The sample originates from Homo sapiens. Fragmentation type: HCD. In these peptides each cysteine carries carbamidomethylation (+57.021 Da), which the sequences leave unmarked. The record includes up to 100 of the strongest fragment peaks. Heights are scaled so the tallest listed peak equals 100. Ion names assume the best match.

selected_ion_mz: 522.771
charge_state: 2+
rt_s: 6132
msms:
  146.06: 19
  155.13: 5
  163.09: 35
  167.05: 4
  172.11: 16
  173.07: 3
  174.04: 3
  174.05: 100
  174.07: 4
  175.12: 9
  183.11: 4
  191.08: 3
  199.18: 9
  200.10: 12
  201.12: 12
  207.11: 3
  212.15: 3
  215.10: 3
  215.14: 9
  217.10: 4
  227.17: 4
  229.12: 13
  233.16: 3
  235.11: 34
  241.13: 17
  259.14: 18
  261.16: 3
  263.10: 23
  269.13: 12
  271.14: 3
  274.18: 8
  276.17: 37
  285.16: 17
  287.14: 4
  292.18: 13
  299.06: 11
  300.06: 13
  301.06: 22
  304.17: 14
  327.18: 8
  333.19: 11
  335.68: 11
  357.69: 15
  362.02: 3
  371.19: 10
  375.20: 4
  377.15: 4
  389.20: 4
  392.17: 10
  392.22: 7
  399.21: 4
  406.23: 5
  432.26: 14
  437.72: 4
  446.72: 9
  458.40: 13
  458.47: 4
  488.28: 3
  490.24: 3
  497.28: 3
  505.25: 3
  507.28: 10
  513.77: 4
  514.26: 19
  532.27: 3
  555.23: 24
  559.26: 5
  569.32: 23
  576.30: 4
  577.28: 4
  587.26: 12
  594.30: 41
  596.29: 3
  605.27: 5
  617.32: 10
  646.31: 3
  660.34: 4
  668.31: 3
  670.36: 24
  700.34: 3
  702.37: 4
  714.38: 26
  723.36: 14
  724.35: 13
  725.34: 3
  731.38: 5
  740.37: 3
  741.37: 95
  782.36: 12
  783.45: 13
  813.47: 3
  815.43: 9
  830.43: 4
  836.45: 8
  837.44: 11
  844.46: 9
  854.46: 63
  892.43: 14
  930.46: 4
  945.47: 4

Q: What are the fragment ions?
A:
y1 +R: 175.12
y2 +E: 304.17
y3 +K: 432.26
y4 +H: 569.32
y4^2: 285.16
y5 +T: 670.36
y5^2: 335.68
b6: 741.37
b6^2: 371.19
y2-NH3: 287.14
y5-NH3^2: 327.18
b6-H2O: 723.36
b6-NH3: 724.35
p-H2O^2: 513.77
p-NH3^2: 514.26

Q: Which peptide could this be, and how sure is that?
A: (+43.01)-M(+15.99)LATHKER
Posterior probability: 85%
Not ruled out: other 15%

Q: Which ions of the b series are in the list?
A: b6.

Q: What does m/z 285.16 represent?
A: The signal at m/z 285.16 is annotated y4^2: the last 4 residues (HKER), charge 2+.